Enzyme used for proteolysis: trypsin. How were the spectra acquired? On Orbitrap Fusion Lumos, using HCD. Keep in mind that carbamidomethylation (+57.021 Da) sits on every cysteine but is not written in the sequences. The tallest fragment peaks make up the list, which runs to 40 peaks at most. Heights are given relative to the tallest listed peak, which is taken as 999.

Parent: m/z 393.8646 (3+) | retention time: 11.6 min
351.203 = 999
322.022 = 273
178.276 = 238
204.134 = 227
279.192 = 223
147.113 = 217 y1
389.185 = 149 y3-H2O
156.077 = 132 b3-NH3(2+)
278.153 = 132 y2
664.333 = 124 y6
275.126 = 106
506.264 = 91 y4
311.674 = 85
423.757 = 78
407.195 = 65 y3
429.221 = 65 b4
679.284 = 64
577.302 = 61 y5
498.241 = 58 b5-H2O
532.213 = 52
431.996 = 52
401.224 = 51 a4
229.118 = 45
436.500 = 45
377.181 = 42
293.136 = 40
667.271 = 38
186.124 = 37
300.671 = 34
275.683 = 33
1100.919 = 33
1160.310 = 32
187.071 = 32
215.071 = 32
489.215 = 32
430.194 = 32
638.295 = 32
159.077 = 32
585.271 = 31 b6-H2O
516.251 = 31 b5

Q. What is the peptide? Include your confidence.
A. GRNTSSAVEMK
P(correct): 0.99

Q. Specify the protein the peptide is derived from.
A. Isoform 3 of Protein lin-9 homolog (LIN9, Q5TKA1-3, Homo sapiens), residues 44 to 54.

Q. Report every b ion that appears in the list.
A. b4 and b5.

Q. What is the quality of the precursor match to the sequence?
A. Calculation gives m/z 393.8644, hence an error of +0.5 ppm.